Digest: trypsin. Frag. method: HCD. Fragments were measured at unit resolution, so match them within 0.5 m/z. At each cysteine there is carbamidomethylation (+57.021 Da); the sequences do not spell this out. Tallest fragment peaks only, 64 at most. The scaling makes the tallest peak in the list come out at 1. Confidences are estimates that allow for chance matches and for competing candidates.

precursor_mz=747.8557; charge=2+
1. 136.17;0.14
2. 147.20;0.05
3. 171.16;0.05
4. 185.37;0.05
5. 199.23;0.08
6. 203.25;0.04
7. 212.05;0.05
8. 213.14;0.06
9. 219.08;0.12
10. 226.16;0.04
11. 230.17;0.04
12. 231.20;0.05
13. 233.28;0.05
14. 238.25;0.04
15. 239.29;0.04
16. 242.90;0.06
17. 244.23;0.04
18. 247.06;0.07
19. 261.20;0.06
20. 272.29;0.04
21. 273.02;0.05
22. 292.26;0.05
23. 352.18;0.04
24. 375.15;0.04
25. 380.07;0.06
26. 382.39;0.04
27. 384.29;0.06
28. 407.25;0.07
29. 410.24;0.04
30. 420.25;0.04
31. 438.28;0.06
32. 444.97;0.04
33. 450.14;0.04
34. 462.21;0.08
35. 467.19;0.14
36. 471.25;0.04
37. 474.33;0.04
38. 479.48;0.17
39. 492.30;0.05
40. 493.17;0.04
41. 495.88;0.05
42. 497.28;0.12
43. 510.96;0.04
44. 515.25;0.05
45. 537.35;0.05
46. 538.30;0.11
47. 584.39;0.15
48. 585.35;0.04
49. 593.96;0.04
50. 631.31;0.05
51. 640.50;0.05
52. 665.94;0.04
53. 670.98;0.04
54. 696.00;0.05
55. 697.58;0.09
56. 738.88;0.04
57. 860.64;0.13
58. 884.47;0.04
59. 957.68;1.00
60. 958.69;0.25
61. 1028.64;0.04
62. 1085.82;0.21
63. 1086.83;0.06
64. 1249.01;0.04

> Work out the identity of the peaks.
272.29 y2 +PR, 497.28 y4 +PQ, 584.39 y5 +S, 697.58 y6 +L, 860.64 y7 +Y, 957.68 y8 +P, 1028.64 y9 +A, 1085.82 y10 +G, 247.06 b2 +DM, 410.24 b3 +Y, 467.19 b4 +G, 538.30 b5 +A, 219.08 a2, 479.48 y8++ or y4-H2O, 136.17 imm(Y), 585.35 y5 isotope, 958.69 y8 isotope, 1086.83 y10 isotope

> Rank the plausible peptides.
DMYGAPYLSPQPR
Confidence in the match: 0.99

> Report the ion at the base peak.
The peak at m/z 957.68 belongs to y8, i.e. the last 8 residues (PYLSPQPR), charge 1+.